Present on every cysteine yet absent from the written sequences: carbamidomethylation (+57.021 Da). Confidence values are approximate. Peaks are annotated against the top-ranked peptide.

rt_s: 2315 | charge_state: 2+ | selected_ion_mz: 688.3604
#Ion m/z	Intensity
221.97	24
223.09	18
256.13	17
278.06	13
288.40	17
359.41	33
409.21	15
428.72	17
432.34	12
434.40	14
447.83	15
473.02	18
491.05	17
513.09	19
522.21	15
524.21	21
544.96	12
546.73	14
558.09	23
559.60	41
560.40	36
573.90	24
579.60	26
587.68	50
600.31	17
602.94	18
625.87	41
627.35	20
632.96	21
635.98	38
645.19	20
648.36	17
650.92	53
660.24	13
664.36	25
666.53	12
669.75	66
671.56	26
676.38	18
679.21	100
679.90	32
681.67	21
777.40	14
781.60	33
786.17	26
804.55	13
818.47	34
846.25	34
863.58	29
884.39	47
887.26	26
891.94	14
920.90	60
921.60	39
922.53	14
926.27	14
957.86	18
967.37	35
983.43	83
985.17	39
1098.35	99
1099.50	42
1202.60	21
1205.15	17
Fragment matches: y2 278.06, b4 409.21, b5 522.21, parent-H2O++ 679.21, y8 967.37, b9 983.43, b10 1098.35, b10 isotope 1099.50
Putative peptide: SLAHLNSFLDKM (95%)
Mods: none
Molecular formula: C61H98N16O18S
Monoisotopic mass: 1374.6966 Da
Bonds covered: 4 of 11
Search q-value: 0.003
Taxon: Trichococcus patagoniensis
Residues whose order the peaks leave open: S1-H4, N6-L9, K11-M12

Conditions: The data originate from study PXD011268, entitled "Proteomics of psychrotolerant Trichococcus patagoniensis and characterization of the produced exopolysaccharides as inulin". The biological material was derived from Trichococcus patagoniensis. Conditions of this sample: strain: DSM 18806T; material: cells; treatment: growth at 0 °C; extract: French press lysate, in-gel tryptic digest; fraction: gel slice b. Proteolysis: trypsin. Fragmentation by CID; spectra measured on LTQ Orbitrap. Fragment masses are of low resolution, good to about 0.5 m/z.